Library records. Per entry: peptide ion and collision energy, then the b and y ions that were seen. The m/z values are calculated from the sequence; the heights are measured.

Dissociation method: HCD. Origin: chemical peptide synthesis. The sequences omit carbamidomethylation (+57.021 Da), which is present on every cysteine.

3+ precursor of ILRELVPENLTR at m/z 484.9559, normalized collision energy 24
276.167 | 20 y(2),
313.205 | 50 b(5)++,
362.739 | 40 b(6)++,
365.198 | 999 y(6)++,
383.277 | 10 b(3),
389.251 | 40 y(3),
411.266 | 20 b(7)++,
503.294 | 170 y(4),
512.319 | 50 b(4),
613.846 | 30 y(10)++,
625.403 | 340 b(5),
632.336 | 110 y(5),
670.388 | 30 y(11)++,
724.472 | 639 b(6),
729.389 | 679 y(6)

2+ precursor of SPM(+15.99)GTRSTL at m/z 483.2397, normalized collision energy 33
132.102 | 70 y(1),
185.092 | 130 b(2),
233.150 | 20 y(2),
323.652 | 20 b(6)++,
332.127 | 20 b(3),
367.169 | 20 b(7)++,
391.197 | 30 y(7)++,
417.692 | 30 b(8)++,
439.724 | 999 y(8)++,
476.283 | 40 y(4),
577.330 | 80 y(5),
634.352 | 799 y(6),
781.387 | 470 y(7),
834.377 | 20 b(8),
878.440 | 30 y(8)

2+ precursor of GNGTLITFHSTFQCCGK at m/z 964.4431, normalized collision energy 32
147.113 | 80 y(1),
172.072 | 100 b(2),
204.134 | 190 y(2),
229.093 | 100 b(3),
330.141 | 160 b(4),
364.165 | 290 y(3),
443.225 | 130 b(5),
524.196 | 390 y(4),
556.309 | 30 b(6),
562.734 | 110 y(9)++,
636.268 | 40 y(10)++,
652.254 | 150 y(5),
657.357 | 40 b(7),
686.792 | 170 y(11)++,
743.334 | 180 y(12)++,
799.323 | 260 y(6),
799.876 | 110 y(13)++,
850.400 | 40 y(14)++,
878.911 | 130 y(15)++,
900.370 | 310 y(7),
935.932 | 40 y(16)++,
941.484 | 130 b(9),
987.402 | 719 y(8),
1028.516 | 60 b(10),
1124.461 | 779 y(9),
1129.564 | 30 b(11),
1271.530 | 490 y(10),
1276.632 | 80 b(12),
1372.577 | 999 y(11),
1404.691 | 80 b(13),
1485.661 | 370 y(12),
1598.745 | 140 y(13)

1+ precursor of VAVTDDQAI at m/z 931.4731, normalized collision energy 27
132.102 | 60 y(1),
171.113 | 360 b(2),
270.181 | 400 b(3),
331.198 | 140 y(3),
371.229 | 320 b(4),
446.225 | 90 y(4),
486.256 | 350 b(5),
561.251 | 50 y(5),
601.283 | 470 b(6),
662.299 | 300 y(6),
729.341 | 749 b(7),
761.368 | 200 y(7),
800.378 | 999 b(8),
832.405 | 40 y(8)

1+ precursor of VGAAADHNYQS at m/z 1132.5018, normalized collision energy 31
485.235 | 180 b(6),
622.294 | 999 b(7),
648.274 | 599 y(5),
736.337 | 989 b(8),
763.301 | 210 y(6),
834.338 | 190 y(7),
899.401 | 849 b(9),
905.375 | 150 y(8),
976.412 | 110 y(9),
1027.459 | 599 b(10),
1033.433 | 120 y(10)

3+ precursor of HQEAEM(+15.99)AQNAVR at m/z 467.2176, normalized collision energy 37
175.119 | 500 y(1),
198.087 | 10 b(3)++,
233.606 | 50 b(4)++,
266.125 | 440 b(2),
274.187 | 150 y(2),
298.127 | 40 b(5)++,
345.224 | 280 y(3),
371.645 | 90 b(6)++,
395.167 | 330 b(3),
407.163 | 20 b(7)++,
459.267 | 999 y(4),
466.204 | 599 b(4),
587.326 | 500 y(5),
595.247 | 879 b(5),
613.267 | 20 b(11)++,
658.363 | 460 y(6),
742.282 | 220 b(6),
805.398 | 20 y(7),
813.320 | 50 b(7)

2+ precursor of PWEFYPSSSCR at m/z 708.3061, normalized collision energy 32
175.119 | 50 y(1),
284.139 | 480 b(2),
347.153 | 30 y(6)++,
413.182 | 360 b(3),
422.182 | 20 y(3),
509.214 | 30 y(4),
560.250 | 130 b(4),
596.246 | 60 y(5),
693.298 | 999 y(6),
723.314 | 30 b(5),
856.362 | 390 y(7),
1003.430 | 490 y(8),
1132.473 | 649 y(9),
1318.552 | 170 y(10)

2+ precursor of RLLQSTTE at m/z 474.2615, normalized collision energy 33
148.060 | 999 y(1),
249.108 | 913 y(2),
256.171 | 123 b(4)++,
270.192 | 160 b(2),
383.277 | 592 b(3),
511.335 | 925 b(4),
598.367 | 518 b(5),
699.415 | 617 b(6),
800.462 | 296 b(7)

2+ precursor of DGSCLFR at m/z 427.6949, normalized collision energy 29
173.056 | 390 b(2),
175.119 | 390 y(1),
260.088 | 100 b(3),
298.155 | 210 y(4)++,
322.187 | 779 y(2),
341.671 | 80 y(5)++,
435.271 | 999 y(3),
595.302 | 969 y(4),
682.334 | 519 y(5),
739.356 | 100 y(6)

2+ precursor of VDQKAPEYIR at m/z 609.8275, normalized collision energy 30
175.119 | 80 y(1),
215.103 | 80 b(2),
288.203 | 20 y(2),
339.184 | 30 y(5)++,
343.161 | 140 b(3),
438.751 | 80 y(7)++,
451.266 | 80 y(3),
471.256 | 60 b(4),
502.780 | 160 y(8)++,
542.293 | 200 b(5),
560.293 | 210 y(9)++,
580.309 | 30 y(4),
677.362 | 999 y(5),
748.399 | 779 y(6),
876.494 | 280 y(7),
1004.552 | 50 y(8),
1119.579 | 20 y(9)

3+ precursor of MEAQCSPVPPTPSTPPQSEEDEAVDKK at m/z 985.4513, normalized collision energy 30
147.113 | 50 y(1),
261.090 | 200 b(2),
275.208 | 220 y(2),
332.127 | 110 b(3),
390.235 | 80 y(3),
460.186 | 80 b(4),
489.303 | 20 y(4),
560.340 | 50 y(5),
620.217 | 60 b(5),
687.823 | 80 y(12)++,
689.383 | 70 y(6),
707.249 | 50 b(6),
736.349 | 599 y(13)++,
786.873 | 20 y(14)++,
804.410 | 20 y(7),
878.915 | 120 y(16)++,
903.370 | 130 b(8),
933.452 | 20 y(8),
977.966 | 20 y(18)++,
1026.492 | 999 y(19)++,
1062.495 | 20 y(9),
1124.553 | 20 y(21)++,
1149.527 | 40 y(10),
1168.069 | 20 y(22)++,
1198.523 | 70 b(11),
1374.638 | 60 y(12),
1471.691 | 140 y(13),
1756.824 | 20 y(16)

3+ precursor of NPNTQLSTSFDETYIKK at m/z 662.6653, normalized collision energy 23
147.113 | 250 y(1),
212.103 | 250 b(2),
565.790 | 250 y(9)++,
616.314 | 250 y(10)++,
659.830 | 874 y(11)++,
716.372 | 999 y(12)++,
780.401 | 374 y(13)++,
781.445 | 125 y(6),
830.925 | 874 y(14)++,
887.947 | 624 y(15)++,
896.472 | 250 y(7),
936.473 | 125 y(16)++,
1130.573 | 125 y(9)

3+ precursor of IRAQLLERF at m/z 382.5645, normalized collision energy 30
166.086 | 390 y(1),
235.148 | 70 b(4)++,
270.192 | 120 b(2),
322.187 | 260 y(2),
341.230 | 120 b(3),
451.230 | 899 y(3),
469.288 | 859 b(4),
516.801 | 170 y(8)++,
564.314 | 999 y(4),
582.372 | 370 b(5),
677.398 | 180 y(5)